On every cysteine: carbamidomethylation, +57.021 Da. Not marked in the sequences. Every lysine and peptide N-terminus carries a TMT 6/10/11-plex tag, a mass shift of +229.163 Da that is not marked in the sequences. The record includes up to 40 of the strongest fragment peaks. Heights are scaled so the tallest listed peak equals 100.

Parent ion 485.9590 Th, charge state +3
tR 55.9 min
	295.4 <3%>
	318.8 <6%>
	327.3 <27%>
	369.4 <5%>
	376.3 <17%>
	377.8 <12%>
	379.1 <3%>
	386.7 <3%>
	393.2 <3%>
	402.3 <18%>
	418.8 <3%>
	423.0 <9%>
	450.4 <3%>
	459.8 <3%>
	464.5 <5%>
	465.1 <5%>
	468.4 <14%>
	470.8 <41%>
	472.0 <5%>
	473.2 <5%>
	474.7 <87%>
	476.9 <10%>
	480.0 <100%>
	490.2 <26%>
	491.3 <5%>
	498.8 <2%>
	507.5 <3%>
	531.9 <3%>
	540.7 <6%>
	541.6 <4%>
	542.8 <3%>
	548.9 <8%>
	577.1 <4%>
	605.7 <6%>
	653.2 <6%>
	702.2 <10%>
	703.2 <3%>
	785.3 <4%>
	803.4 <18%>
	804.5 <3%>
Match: YVPLTYNK
Match probability: 98%
Elemental formula: C64[13C]8H112N12[15N]2O17; Precursor error: +0.9 ppm; Matched intensity: 66%; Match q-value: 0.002; Source protein: Sodium- and chloride-dependent taurine transporter (Slc6a6, O35316); Position in protein: 527-534; Measured neutral mass: 1454.855 Da
What each peak is:
	295.4 <3%> none
	318.8 <6%> none
	327.3 <27%> y3^2+
	369.4 <5%> none
	376.3 <17%> y1
	377.8 <12%> y4^2+
	379.1 <3%> none
	386.7 <3%> none
	393.2 <3%> none
	402.3 <18%> b5^2+
	418.8 <3%> none
	423.0 <9%> none
	450.4 <3%> none
	459.8 <3%> none
	464.5 <5%> none
	465.1 <5%> none
	468.4 <14%> none
	470.8 <41%> none
	472.0 <5%> none
	473.2 <5%> none
	474.7 <87%> b6-H2O^2+
	476.9 <10%> none
	480.0 <100%> precursor-H2O^3+
	490.2 <26%> y2
	491.3 <5%> y2 13C
	498.8 <2%> none
	507.5 <3%> none
	531.9 <3%> none
	540.7 <6%> none
	541.6 <4%> none
	542.8 <3%> none
	548.9 <8%> none
	577.1 <4%> none
	605.7 <6%> none
	653.2 <6%> y3
	702.2 <10%> b4
	703.2 <3%> b4 13C
	785.3 <4%> none
	803.4 <18%> b5
	804.5 <3%> b5 13C

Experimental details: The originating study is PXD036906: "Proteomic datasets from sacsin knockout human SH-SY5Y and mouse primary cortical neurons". In terms of species, the sample is from Mus musculus. The protein sample was treated with trypsin for digestion. Peptides were fragmented with CID. Fragment masses are of low resolution, good to about 0.5 m/z.